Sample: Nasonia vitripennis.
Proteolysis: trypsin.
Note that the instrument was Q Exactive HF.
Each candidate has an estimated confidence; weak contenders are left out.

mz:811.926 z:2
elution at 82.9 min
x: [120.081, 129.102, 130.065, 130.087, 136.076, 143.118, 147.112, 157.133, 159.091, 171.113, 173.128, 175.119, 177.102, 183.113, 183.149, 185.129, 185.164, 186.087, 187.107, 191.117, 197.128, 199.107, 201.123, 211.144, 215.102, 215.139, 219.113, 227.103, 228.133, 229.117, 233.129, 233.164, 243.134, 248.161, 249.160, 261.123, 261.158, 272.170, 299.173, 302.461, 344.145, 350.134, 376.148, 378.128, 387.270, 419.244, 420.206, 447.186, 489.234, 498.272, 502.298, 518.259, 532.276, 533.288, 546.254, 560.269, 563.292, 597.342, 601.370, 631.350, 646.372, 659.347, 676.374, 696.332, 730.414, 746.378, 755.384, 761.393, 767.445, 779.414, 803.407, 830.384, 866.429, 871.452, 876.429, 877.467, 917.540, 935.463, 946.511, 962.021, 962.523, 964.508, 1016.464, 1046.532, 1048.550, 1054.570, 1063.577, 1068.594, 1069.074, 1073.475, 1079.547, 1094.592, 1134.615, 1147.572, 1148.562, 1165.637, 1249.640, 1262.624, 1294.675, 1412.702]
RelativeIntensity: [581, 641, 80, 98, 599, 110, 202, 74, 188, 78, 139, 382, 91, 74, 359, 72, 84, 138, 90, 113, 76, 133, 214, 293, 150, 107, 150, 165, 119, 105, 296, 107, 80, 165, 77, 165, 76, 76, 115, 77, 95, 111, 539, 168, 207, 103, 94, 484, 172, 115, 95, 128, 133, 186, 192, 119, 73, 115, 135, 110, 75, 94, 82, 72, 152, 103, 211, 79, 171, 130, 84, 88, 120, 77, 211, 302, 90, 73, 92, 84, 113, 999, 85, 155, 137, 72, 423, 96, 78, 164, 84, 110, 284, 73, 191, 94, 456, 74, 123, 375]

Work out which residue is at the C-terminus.
Arginine, i.e. R.

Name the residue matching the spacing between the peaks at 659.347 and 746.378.
The gap is 87.031, which matches serine (S), residue mass 87.032.

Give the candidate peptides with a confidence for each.
LPYDAVSFEVDLVR
ID confidence: very high, 99%

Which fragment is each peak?
175.119 [y1], 387.270 [y3], 502.298 [y4], 601.370 [y5], 730.414 [y6], 877.467 [y7], 964.508 [y8], 1063.577 [y9], 1134.615 [y10], 1249.640 [y11], 1412.702 [y12], 755.384 [y13^2], 211.144 [b2], 489.234 [b4], 560.269 [b5], 659.347 [b6], 746.378 [b7], 183.149 [a2], 532.276 [a5], 803.407 [parent-17^2], 344.145 [int(EVD)], 350.134 [int(YDA)], 376.148 [int(PYD)], 447.186 [int(PYDA)], 546.254 [int(PYDAV)], 120.081 [immonium F], 136.076 [immonium Y]
Probable co-eluting peptide: VDAC[Carbamidomethyl]DRLWGVDTGIDDILGDTK (3+), giving 147.112 [y1], 215.102 [b2], 248.161 [y2], 420.206 [y4], 646.372 [y6], 830.384 [b7], 876.429 [y8], 1016.464 [b8], 1046.532 [y10]